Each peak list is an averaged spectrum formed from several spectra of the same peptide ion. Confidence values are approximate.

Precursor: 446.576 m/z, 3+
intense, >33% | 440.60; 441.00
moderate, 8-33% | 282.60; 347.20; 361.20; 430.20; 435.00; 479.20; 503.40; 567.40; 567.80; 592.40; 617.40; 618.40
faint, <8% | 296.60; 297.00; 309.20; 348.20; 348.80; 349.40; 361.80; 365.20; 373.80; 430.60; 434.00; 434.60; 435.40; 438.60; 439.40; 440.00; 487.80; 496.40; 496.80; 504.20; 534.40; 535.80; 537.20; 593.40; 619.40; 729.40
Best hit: YAMLIENGVVTK
Reliability: fairly confident, 90%
Also possible: n/a
Elemental formula: C60H100N14O18S | Explained intensity: 46% | Order not shown by the fragments: Y1-L4, G8-V9, V10-K12
Fragment annotation: prec-H2O^3 at 440.60; y6 at 617.40; y3 at 347.20; b5 at 592.40; b4 at 479.20; b6^2 at 361.20; y8^2 at 430.20; y5 at 503.40; y6 isotope at 618.40; y6^2 at 309.20; y7^2 at 373.80; b5 isotope at 593.40

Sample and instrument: In terms of species, the sample is from Danio rerio. The fragments were produced by CID. MS2 resolution: low (0.5 m/z tolerance).